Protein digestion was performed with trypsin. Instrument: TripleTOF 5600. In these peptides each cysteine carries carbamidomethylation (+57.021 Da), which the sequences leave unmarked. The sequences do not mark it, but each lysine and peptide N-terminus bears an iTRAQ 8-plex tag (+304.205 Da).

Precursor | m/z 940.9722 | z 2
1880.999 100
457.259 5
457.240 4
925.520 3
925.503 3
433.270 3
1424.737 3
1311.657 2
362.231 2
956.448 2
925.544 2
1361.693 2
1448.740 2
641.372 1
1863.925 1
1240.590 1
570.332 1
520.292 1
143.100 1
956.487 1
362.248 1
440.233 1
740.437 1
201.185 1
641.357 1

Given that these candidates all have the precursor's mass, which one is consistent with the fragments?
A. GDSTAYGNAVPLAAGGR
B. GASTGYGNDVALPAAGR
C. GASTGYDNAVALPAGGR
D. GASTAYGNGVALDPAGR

Option C.

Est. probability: 99%
Peak annotations:
  362.231 b1+
  433.270 b2+
  440.233 y5-NH3+
  457.259 y5+
  570.332 y6+
  641.372 y7+
  740.437 y8+
  925.520 y10+
  956.448 b7+
  1240.590 b10+
  1311.657 b11+
  1361.693 y14+
  1424.737 b12+
  1448.740 y15+